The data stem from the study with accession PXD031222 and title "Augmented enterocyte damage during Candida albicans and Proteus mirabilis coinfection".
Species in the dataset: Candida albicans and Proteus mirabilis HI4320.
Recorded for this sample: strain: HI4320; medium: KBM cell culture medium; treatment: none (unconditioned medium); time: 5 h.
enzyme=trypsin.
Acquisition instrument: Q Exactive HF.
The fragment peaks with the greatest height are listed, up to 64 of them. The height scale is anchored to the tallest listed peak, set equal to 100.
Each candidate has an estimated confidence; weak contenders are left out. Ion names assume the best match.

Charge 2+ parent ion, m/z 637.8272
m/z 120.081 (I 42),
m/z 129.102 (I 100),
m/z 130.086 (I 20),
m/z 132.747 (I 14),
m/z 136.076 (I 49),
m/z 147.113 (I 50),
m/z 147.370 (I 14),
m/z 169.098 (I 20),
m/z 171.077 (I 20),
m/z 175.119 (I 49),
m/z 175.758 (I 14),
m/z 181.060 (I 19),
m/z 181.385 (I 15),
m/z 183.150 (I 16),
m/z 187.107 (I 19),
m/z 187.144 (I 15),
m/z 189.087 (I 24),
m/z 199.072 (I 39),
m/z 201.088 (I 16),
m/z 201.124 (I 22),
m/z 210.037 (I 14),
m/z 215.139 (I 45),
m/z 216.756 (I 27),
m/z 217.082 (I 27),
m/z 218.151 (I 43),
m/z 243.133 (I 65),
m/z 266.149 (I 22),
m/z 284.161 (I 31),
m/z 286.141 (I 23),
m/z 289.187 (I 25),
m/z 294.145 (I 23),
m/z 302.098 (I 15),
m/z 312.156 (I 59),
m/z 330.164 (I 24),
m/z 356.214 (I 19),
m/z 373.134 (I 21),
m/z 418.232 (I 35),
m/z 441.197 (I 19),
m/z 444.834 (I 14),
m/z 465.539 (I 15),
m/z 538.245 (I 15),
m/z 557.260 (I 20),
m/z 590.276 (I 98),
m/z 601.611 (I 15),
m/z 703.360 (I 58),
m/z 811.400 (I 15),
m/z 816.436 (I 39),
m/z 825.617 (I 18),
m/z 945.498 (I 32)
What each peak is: y1 147.11; y2 218.15; y3 289.19; y4 418.23; y6 590.28; y7 703.36; y8 816.44; y9 945.50; b2 217.08; b3 330.16; y1-H2O 129.10; y1-NH3 130.09; y2-NH3 201.12; b2-H2O 199.07; b3-H2O 312.16; b4-H2O 441.20; a2 189.09; internal EA 201.09; internal IE-CO 215.14; internal IE 243.13; internal LGD 286.14; internal GDE 302.10; internal GDEA 373.13
Putative peptide: ESIELLGDEAAK
P(correct): 0.99
Mods: none
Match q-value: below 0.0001
Species: Proteus mirabilis
Observed mass: 1273.640 Da
Order not fixed by the main ion series: E1-S2, G7-D8